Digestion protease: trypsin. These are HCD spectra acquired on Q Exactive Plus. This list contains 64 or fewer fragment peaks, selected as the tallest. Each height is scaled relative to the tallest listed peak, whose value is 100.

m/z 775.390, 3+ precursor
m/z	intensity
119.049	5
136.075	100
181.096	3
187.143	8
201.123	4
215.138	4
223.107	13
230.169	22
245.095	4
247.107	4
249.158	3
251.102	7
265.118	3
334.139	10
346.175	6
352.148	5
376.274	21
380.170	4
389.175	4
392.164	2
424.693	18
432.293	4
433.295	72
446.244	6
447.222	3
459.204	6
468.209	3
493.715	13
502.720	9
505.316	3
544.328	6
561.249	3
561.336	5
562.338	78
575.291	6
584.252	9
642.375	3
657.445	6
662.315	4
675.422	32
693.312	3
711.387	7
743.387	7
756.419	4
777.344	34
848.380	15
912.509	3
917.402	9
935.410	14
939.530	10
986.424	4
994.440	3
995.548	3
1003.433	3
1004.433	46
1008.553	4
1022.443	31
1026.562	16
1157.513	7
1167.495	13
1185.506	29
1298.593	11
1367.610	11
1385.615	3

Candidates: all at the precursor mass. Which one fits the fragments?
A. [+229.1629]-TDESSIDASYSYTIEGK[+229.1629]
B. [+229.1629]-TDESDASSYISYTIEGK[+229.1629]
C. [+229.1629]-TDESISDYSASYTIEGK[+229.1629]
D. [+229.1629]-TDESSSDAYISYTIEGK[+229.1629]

Option: B; peptide: [+229.1629]-TDESDASSYISYTIEGK[+229.1629].

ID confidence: 0.99
Assigned peaks: y1 (376.27), y2 (433.30), y3 (562.34), y4 (675.42), y6 (939.53), y7 (1026.56), b2 (446.24), b3 (575.29), b4 (662.32), b5 (777.34), b6 (848.38), b7 (935.41), b8 (1022.44), b9 (1185.51), b10 (1298.59), b11 (1385.62), y3-18 (544.33), y7-18 (1008.55), b7-18 (917.40), b8-18 (1004.43), b9-18 (1167.50), b11-18 (1367.61), a9 (1157.51), int(TI-28) (187.14), int(IS) (201.12), int(TI) (215.14), int(SY-28) (223.11), int(YT-18) (247.11), int(SY) (251.10), int(YT) (265.12), int(SYT-18) (334.14), int(SYT) (352.15), imm(Y) (136.08), cleaved tag (230.17)